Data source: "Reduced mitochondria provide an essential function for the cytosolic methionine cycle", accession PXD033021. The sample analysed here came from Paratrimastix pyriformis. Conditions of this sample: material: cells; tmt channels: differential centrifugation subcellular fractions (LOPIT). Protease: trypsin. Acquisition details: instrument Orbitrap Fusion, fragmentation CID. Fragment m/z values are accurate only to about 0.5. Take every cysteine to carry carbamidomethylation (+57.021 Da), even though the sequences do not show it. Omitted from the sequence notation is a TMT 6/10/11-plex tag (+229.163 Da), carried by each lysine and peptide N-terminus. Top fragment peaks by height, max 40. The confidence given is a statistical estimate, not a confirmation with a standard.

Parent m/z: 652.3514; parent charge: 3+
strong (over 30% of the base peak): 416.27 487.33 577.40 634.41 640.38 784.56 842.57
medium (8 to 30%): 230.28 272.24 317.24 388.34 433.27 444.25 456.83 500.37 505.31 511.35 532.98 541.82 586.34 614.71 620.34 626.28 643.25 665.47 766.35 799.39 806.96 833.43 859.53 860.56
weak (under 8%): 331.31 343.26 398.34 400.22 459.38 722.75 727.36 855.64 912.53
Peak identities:
272.24	y2
343.26	y3
511.35	y5
626.28	y6
727.36	y7
784.56	y8
855.64	y9
799.39	b6
912.53	b7
586.34	b10++
665.47	b12++
722.75	b13++
806.96	b15++
842.57	b16++
766.35	y8-H2O
541.82	b9-H2O++
577.40	b10-H2O++
487.33	a3
Interpretation: GVEGQVLSTAGTDPAAPR
P(correct): 99%
PTMs: only the fixed ones | Error: +0.1 ppm | Cleavages seen: 9 of 17 | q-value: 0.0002 | Protein match: Vacuolar protein sorting-associated protein 13a (PAPYR_9288, A0ABQ8UEC9) | Position in protein: 1267-1284 | Measured neutral mass: 1954.032 Da | Order taken from the database: G1-V6, S8-T9, P14-A15, P17-R18